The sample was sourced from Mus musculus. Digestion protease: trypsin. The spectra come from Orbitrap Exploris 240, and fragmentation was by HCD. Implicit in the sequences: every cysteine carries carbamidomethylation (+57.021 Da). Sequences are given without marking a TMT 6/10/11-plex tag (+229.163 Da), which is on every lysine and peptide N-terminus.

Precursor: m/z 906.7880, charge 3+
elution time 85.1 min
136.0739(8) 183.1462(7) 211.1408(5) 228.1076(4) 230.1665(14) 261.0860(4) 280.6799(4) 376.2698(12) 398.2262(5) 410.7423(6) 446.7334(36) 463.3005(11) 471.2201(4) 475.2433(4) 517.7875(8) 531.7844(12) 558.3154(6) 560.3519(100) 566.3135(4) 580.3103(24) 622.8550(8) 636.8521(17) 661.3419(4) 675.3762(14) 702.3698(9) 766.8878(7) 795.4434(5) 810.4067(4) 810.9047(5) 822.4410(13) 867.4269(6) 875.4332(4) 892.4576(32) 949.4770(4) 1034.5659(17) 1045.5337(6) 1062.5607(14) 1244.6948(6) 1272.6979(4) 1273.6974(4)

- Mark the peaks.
  - 376.2698: y1 +K
- 463.3005: y2 +S
- 560.3519: y3 +P
- 280.6799: y3^2+
- 675.3762: y4 +D
- 822.4410: y5 +F
- 892.4576: b5
- 446.7334: b5^2+
- 949.4770: b6 +G
- 475.2433: b6^2+
- 1062.5607: b7 +L
- 531.7844: b7^2+
- 580.3103: b8^2+ +P
- 1272.6979: b9 +I
- 636.8521: b9^2+
- 702.3698: b10^2+ +M
- 766.8878: b11^2+ +E
- 810.4067: b12^2+ +S
- 867.4269: b13^2+ +N
- 661.3419: b3-17
- 875.4332: b5-17
- 1045.5337: b7-17
- 1034.5659: a7
- 1244.6948: a9
- 183.1462: int LP-28
- 211.1408: int LP
- 261.0860: int ME
- 471.2201: int PIME
- 136.0739: immonium Y
- 230.1665: whole tag
- 810.9047: b12^2+ 13C
- 1273.6974: b9 13C

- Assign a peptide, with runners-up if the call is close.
  YREVN(deam)GLPIMESNYFDPSK, 98%

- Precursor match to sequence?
  The calculated value is m/z 906.7998, and the resulting error is -13.0 ppm.

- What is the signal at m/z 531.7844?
  Identity of m/z 531.7844: b7^2+ - the first 7 residues (YREVNGL), charge 2+.

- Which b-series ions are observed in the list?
  b5, b6, b7, b8, b9, b10, b11, b12 and b13.

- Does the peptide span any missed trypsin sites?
  1: after R2.